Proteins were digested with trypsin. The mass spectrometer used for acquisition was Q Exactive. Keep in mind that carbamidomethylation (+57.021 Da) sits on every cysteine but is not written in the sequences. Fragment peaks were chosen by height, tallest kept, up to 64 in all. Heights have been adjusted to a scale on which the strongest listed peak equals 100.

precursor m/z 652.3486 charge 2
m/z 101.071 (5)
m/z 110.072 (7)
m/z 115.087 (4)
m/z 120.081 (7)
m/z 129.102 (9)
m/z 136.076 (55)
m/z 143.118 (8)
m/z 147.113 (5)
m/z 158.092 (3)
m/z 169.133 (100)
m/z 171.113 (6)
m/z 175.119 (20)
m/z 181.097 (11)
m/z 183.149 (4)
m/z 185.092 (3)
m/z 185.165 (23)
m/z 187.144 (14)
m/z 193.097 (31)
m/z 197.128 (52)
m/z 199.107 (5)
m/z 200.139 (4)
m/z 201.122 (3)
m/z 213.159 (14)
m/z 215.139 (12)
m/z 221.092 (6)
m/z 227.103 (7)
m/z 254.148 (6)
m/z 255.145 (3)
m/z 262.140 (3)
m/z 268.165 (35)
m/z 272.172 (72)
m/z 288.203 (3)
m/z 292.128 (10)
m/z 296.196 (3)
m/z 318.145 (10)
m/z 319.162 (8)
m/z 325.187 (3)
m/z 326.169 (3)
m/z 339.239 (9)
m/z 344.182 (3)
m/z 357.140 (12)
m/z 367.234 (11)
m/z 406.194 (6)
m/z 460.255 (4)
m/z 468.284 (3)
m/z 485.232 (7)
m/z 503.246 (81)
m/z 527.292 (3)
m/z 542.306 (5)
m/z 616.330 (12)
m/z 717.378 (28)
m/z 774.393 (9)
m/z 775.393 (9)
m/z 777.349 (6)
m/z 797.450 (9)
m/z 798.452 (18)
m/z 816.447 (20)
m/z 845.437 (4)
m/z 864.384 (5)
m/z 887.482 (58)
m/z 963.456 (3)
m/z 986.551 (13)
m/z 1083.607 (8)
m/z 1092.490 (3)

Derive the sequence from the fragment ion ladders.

For precursor m/z 652.3486 and charge 2+: neutral mass 1302.683 Da.

y series (read from the C-terminus; start 19.018, water plus a proton):
y1 147.113: +128.095 = K
y2 262.140: +115.027 = D
y3 319.162: +57.022 = G
y4 406.194: +87.032 = S
y5 503.246: +97.052 = P
y6 616.330: +113.084 = L/I
y7 717.378: +101.048 = T
y8 816.447: +99.069 = V
y9 887.482: +71.035 = A
y10 986.551: +99.069 = V
y11 1083.607: +97.056 = P
Beyond the last y ion, up to the whole peptide (MH+): 220.08 = possibly G + Y

b-ion ladder, read starting at the N-terminus, from a single proton (1.007):
b2 221.092: +220.085 = possibly G + Y
b3 318.145: +97.053 = P

Combined: [gap 220.085]PVAVTLPSGDK. These steps give only the mass of each gap. L = Leu or Ile.

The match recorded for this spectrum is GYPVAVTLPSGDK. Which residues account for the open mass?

Gap 220.085 -> GY (220.085)
The peptide's calculated mass is 1302.682 Da.

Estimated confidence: 0.99
Annotation: y1+ at 147.113, y2+ at 262.140, y3+ at 319.162, y4+ at 406.194, y5+ at 503.246, y6+ at 616.330, y7+ at 717.378, y8+ at 816.447, y9+ at 887.482, y10+ at 986.551, y11+ at 1083.607, y11++ at 542.306, b2+ at 221.092, b3+ at 318.145, y1-H2O+ at 129.102, y5-H2O+ at 485.232, a2+ at 193.097, internal-PVA at 268.165, internal-PSGD at 357.140, internal-PVAV at 367.234, internal-PVAVT at 468.284, Y immonium at 136.076